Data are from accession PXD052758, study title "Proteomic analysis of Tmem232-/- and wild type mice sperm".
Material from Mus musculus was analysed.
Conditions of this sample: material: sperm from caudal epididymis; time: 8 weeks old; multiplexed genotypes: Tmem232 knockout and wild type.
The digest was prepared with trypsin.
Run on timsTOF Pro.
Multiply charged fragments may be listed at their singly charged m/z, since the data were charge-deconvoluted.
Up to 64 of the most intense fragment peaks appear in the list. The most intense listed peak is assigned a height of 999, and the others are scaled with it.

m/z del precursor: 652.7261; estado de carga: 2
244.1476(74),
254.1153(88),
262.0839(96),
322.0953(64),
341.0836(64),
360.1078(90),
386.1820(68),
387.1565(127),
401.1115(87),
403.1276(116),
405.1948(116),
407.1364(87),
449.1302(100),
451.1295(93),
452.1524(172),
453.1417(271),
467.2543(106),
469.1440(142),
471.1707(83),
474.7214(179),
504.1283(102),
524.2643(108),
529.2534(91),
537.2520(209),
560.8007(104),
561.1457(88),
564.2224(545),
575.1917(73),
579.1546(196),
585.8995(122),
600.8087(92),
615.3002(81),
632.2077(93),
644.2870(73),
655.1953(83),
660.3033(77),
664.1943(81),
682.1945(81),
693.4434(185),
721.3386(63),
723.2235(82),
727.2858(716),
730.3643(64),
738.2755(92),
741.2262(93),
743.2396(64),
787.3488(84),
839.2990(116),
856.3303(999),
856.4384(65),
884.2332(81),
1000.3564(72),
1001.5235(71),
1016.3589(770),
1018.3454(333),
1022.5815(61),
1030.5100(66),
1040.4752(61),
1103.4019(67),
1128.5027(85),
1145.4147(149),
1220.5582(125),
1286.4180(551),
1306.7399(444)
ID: C[Carbamidomethyl]QC[Carbamidomethyl]EYC[Carbamidomethyl]C[Carbamidomethyl]PK (99%)
Modifications: carbamidomethylation on C1, carbamidomethylation on C3, carbamidomethylation on C6 and carbamidomethylation on C7
Formula: C50H77N15O18S4
Error: -5.9 ppm
Matched intensity: 39%
Bonds covered: 4 of 8
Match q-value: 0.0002
From protein: Testis specific basic protein (Tsbp1, Q3V0M8)
Position in protein: 231-239
Observed mass: 1303.438 Da
Order taken from the database: C1-Q2, C6-K9
Assigned peaks: 386.18: y3-H2O | 449.13: b3 | 453.14: int(C[Carbamidomethyl]EY) | 561.15: b4-NH3 | 564.22: y4 | 723.22: b5-H2O | 727.29: y5 | 741.23: b5 | 839.30: y6-NH3 | 856.33: y6 | 884.23: b6-NH3 | 1016.36: y7